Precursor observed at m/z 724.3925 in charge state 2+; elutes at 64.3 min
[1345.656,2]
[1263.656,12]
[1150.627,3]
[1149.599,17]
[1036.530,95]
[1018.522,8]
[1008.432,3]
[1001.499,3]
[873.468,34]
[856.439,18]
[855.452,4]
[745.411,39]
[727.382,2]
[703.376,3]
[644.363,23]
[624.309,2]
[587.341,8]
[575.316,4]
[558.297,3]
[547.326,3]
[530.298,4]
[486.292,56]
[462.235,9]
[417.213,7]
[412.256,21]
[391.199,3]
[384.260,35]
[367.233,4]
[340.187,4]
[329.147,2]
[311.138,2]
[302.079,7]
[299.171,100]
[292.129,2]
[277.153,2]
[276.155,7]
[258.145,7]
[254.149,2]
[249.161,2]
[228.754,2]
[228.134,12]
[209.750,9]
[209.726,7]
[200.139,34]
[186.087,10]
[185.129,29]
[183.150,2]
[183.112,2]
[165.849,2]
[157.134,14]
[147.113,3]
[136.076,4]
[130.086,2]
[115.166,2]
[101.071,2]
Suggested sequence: IANIYQTGTPLEK
Reliability: near certain
Formula: C65H106N16O21
Calculated monoisotopic mass: 1446.7718 Da
Precursor mass error: -1.0 ppm
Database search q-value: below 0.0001
Protein's organism: Liquorilactobacillus hordei
What each peak is: 101.071 -> immonium Q, 130.086 -> y1-NH3, 136.076 -> immonium Y, 147.113 -> y1, 157.134 -> a2, 185.129 -> b2, 186.087 -> internal AN, 200.139 -> internal NI-CO, 228.134 -> internal NI, 249.161 -> internal IY-CO, 258.145 -> y2-H2O, 276.155 -> y2, 277.153 -> internal IY, 292.129 -> internal YQ, 299.171 -> b3, 340.187 -> internal PLE, 384.260 -> a4, 391.199 -> internal NIY, 412.256 -> b4, 462.235 -> internal ANIY, 486.292 -> y4, 547.326 -> a5, 558.297 -> b5-NH3, 575.316 -> b5, 587.341 -> y5, 644.363 -> y6, 703.376 -> b6, 745.411 -> y7, 855.452 -> y8-H2O, 856.439 -> y8-NH3, 873.468 -> y8, 1018.522 -> y9-H2O, 1036.530 -> y9, 1263.656 -> y11

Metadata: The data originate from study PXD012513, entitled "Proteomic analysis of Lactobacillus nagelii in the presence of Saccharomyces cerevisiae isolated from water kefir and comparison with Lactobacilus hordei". Sample conditions: organism: Liquorilactobacillus hordei; strain: TMW 1.1822; material: whole culture cells; treatment: none (single culture); time: 10 hour; medium: water kefir medium. Peptides were produced with trypsin as the protease. The instrument in this experiment was Q Exactive HF; ions were fragmented by HCD.